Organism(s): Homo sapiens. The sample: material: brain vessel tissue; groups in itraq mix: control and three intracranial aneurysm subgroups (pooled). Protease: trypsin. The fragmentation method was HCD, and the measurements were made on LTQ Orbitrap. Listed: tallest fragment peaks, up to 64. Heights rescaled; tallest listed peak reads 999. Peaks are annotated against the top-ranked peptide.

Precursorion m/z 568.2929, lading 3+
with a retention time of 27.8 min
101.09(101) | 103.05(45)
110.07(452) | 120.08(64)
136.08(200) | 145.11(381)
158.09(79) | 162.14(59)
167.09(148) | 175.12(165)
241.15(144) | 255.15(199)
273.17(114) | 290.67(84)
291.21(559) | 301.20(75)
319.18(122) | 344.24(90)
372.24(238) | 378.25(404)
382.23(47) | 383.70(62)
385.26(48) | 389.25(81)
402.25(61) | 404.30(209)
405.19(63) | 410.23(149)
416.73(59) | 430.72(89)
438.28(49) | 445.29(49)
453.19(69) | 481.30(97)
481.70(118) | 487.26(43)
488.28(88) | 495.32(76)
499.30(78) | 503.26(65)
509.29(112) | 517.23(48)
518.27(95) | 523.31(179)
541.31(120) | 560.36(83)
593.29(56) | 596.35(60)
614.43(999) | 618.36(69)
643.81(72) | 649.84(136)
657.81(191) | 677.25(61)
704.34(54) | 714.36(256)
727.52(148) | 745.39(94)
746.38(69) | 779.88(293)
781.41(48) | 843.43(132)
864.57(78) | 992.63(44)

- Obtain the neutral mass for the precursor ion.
  Using (m/z − 1.00728) × 3, the mass is 1701.857 Da.

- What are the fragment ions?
  145.11 tag ion; 158.09 y1-NH3; 175.12 y1; 389.25 y3; 405.19 b2; 430.72 b5 2+; 518.27 b3; 593.29 b9 2+; 649.84 y11 2+; 657.81 b10 2+; 704.34 b4; 714.36 b11 2+; 746.38 y7; 843.43 y8

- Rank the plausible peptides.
  (itraq4)-MELE(cam)RPGGNEITR
Assignment confidence: 90%

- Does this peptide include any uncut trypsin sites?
  The peptide contains none.

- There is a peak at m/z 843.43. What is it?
  m/z 843.43 is assigned as y8, that is, the last 8 residues (PGGNEITR), charge 1+.